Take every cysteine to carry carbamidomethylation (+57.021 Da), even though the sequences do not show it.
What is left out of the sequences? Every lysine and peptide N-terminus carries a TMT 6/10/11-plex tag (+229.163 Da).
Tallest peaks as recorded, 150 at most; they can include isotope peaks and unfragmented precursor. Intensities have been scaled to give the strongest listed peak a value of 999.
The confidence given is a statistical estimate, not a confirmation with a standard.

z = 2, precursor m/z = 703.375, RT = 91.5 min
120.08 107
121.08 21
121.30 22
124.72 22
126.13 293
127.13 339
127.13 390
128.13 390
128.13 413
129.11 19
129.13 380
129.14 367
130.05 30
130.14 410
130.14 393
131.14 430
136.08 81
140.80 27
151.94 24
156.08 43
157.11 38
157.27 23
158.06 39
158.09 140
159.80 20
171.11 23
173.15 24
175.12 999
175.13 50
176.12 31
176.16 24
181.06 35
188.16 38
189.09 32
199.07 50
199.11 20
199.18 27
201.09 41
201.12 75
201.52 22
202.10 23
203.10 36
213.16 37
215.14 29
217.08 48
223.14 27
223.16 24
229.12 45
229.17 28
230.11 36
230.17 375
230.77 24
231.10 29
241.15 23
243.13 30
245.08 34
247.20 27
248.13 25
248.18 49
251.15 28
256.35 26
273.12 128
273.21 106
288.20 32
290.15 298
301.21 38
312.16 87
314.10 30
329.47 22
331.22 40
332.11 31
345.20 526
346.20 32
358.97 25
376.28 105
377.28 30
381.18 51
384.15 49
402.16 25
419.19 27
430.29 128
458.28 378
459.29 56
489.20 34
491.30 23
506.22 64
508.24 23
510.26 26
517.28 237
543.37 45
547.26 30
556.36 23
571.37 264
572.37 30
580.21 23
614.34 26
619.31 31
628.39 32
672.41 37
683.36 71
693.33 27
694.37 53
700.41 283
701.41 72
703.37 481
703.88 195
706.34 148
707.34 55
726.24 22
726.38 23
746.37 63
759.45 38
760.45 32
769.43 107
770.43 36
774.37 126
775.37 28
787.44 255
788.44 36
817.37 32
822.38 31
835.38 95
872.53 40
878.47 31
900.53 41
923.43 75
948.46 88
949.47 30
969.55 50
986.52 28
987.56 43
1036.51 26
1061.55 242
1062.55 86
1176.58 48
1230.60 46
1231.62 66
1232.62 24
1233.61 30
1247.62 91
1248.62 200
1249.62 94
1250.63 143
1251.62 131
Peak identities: y1 at 175.12; b1 at 345.20; precursor 2+ at 703.37; reporter at 131.14; reporter at 128.13; reporter at 130.14; reporter at 130.14; reporter at 128.13; reporter at 127.13; reporter at 129.13; b2 at 458.28; cleaved tag at 230.17; reporter at 129.14; reporter at 127.13; y2 at 290.15; reporter at 126.13; b4 at 700.41; b3 at 571.37; b5 at 787.44; y9 at 1061.55; precursor 2+ M+1 at 703.88; y6 at 706.34; y1-NH3 at 158.09; y2-NH3 at 273.12; a2 at 430.29; b5-H2O at 769.43; y7 at 835.38; y8 at 948.46; y9 M+1 at 1062.55; internal SL at 201.12; b4 M+1 at 701.41; b9 at 1231.62; y4 at 506.22; b2 M+1 at 459.29; y6 M+1 at 707.34; precursor-H2O 2+ at 694.37; internal ES-H2O at 199.07; b7-H2O at 969.55; internal ES at 217.08; a3 at 543.37; b7 at 987.56; b6 at 900.53; a6 at 872.53; y1-H2O at 157.11; a5 at 759.45; a4 at 672.41; b5 M+1 at 788.44; b5-H2O M+1 at 770.43; y4-NH3 at 489.20; internal ED at 245.08; y7-H2O at 817.37; internal ES-CO at 189.09; b1 M+1 at 346.20; a5 M+1 at 760.45; y5 at 619.31; internal SED at 332.11; y1 M+1 at 176.12; internal SED-H2O at 314.10; b3 M+1 at 572.37; internal IE at 243.13; y8 M+1 at 949.47; internal IE-CO at 215.14; y3 at 419.19; y3-NH3 at 402.16; b9 M+1 at 1232.62; imm. R at 129.11
Possible peptides:
#1 DLIESLSEDR | firm, 99%
Modified residues: only the fixed ones | Calculated mass: 1404.7299 Da | Explained intensity: 74% | Bond coverage: 9 of 9 | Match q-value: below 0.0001 | Protein's organism: Mus musculus | Observed mass: 1404.735 Da | Order not fixed by the main ion series: none

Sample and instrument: Sample source (organism): Mus musculus. Sample conditions: material: spinal cord, Triton X-100 insoluble fraction; extract: 0.5% Triton X-100 insoluble fraction. Cleaved with trypsin. Instrument for these spectra: Orbitrap Fusion Lumos.